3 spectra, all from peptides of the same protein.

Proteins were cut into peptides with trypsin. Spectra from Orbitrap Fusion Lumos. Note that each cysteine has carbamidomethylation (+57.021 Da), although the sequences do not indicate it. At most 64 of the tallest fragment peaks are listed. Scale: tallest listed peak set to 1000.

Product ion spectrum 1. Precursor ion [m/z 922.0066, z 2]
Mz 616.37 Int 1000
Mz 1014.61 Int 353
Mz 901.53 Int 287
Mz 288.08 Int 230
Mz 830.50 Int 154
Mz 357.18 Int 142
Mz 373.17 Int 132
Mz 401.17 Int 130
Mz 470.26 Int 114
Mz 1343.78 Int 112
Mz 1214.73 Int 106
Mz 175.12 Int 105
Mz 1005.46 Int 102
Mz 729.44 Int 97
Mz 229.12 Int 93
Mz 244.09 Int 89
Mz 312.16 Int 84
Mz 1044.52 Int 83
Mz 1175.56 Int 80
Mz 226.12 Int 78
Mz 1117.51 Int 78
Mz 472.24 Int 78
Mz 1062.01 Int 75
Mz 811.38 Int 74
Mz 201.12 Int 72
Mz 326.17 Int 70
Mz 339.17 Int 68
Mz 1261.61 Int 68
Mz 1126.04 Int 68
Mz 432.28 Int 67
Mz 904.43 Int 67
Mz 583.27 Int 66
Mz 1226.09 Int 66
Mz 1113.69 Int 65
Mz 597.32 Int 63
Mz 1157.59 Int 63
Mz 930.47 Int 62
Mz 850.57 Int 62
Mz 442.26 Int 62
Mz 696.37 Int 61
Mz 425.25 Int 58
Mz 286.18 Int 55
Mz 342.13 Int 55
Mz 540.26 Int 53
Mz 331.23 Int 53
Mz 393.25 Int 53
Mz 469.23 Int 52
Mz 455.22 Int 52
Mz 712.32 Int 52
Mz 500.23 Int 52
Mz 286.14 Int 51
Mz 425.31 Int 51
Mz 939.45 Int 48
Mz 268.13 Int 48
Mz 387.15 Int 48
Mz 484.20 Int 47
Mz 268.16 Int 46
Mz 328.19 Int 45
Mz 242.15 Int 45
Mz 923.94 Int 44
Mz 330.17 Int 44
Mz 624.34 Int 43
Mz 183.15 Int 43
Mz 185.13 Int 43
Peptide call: GDDLVETVLATIPSTALK [99%]
Explained peaks: y3 at 331.23, y4 at 432.28, y6 at 616.37, y7 at 729.44, y8 at 830.50, y9 at 901.53, y10 at 1014.61, y11 at 1113.69, y12 at 1214.73, y13 at 1343.78, b3 at 288.08, b4 at 401.17, b5 at 500.23, y9-18^2 at 442.26, b8-18 at 811.38, a4 at 373.17, a5 at 472.24, int(LA) at 185.13, int(TV) at 201.12, int(DL) at 229.12, int(PST-18) at 268.13, int(LAT-18) at 268.16, int(PST) at 286.14, int(LAT) at 286.18, int(VET-18) at 312.16, int(VET) at 330.17, int(PSTA) at 357.18, int(PSTAL) at 470.26

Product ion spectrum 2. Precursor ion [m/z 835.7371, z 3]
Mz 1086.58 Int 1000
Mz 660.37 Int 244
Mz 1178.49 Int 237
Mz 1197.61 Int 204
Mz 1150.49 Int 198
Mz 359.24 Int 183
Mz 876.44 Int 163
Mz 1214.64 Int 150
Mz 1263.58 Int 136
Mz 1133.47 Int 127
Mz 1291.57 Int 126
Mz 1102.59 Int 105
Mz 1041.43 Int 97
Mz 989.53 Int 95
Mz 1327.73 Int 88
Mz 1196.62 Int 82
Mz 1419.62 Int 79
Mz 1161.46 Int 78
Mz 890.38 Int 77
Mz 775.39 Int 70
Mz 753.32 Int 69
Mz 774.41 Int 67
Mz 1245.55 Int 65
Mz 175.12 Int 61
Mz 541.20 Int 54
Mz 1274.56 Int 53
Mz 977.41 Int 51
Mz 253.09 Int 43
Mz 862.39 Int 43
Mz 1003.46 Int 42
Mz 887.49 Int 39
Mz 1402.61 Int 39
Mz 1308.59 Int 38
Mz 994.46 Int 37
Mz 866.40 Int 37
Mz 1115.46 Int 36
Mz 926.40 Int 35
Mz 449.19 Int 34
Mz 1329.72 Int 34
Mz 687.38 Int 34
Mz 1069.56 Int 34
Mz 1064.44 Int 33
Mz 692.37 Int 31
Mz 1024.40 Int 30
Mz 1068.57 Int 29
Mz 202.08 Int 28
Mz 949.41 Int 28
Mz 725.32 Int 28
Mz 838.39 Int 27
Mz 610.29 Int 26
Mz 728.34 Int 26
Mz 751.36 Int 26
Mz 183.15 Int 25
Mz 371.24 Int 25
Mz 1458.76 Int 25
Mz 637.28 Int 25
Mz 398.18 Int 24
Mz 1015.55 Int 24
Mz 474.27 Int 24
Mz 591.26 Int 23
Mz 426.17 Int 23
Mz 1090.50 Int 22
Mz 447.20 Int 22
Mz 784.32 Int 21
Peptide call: NSSHDKDAADHLQPLTDSVDAIR [99%]
Explained peaks: y1 at 175.12, y3 at 359.24, y4 at 474.27, y6 at 660.37, y7 at 775.39, y8 at 876.44, y9 at 989.53, y10 at 1086.58, y11 at 1214.64, y12 at 1327.73, b2 at 202.08, b4 at 426.17, b5 at 541.20, b7 at 784.32, b9 at 926.40, b10 at 1041.43, b11 at 1178.49, b12 at 1291.57, b13 at 1419.62, y10-18 at 1068.57, y10-17 at 1069.56, y11-18 at 1196.62, y11-17 at 1197.61, b10-17 at 1024.40, b11-17 at 1161.46, b12-18^2 at 637.28, a4 at 398.18, a11 at 1150.49, a12 at 1263.58, int(HD) at 253.09

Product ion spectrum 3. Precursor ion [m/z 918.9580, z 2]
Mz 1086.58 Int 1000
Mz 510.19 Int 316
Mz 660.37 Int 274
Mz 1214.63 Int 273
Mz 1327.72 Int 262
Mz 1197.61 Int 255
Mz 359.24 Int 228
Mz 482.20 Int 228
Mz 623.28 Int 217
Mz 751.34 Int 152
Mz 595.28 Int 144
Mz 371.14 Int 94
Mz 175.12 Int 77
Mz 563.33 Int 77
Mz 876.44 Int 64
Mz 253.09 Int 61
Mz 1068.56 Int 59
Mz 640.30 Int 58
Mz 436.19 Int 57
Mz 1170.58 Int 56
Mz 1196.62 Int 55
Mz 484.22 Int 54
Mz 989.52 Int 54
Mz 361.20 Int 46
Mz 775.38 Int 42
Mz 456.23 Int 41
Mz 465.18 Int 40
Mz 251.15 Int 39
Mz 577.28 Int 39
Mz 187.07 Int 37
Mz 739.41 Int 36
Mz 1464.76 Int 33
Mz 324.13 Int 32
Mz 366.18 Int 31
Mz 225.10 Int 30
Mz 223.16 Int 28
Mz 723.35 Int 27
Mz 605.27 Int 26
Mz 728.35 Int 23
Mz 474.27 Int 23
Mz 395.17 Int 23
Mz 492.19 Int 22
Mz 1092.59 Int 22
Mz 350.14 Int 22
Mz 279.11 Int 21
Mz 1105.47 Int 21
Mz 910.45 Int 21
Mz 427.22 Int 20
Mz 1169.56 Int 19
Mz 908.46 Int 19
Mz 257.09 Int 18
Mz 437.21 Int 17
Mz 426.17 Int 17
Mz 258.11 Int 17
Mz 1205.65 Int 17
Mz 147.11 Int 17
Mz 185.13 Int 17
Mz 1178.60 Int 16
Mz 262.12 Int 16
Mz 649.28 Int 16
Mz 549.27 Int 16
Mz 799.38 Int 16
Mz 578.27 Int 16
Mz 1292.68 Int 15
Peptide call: DAADHLQPLTDSVDAIR [99%]
Explained peaks: y1 at 175.12, y3 at 359.24, y4 at 474.27, y6 at 660.37, y7 at 775.38, y8 at 876.44, y9 at 989.52, y10 at 1086.58, y11 at 1214.63, y12 at 1327.72, b2 at 187.07, b3 at 258.11, b5 at 510.19, b6 at 623.28, b7 at 751.34, y10-18 at 1068.56, y11-18 at 1196.62, y11-17 at 1197.61, b5-18 at 492.19, b6-18 at 605.27, a5 at 482.20, a6 at 595.28, prec-17^2 at 910.45, int(AI) at 185.13, int(HL-28) at 223.16, int(DH-28) at 225.10, int(HL) at 251.15, int(DH) at 253.09, int(ADH) at 324.13, int(DHL) at 366.18, int(AADH) at 395.17, int(PLTD) at 427.22, int(ADHL) at 437.21

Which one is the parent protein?
MICOS complex subunit MIC60 (g.36587, A0A1B6FPY3, Cuerna arida).

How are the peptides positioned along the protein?
NSSHDKDAADHLQPLTDSVDAIR (122-144), DAADHLQPLTDSVDAIR (128-144), GDDLVETVLATIPSTALK (150-167).

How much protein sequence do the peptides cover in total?
41 of 249 amino acid residues (16%).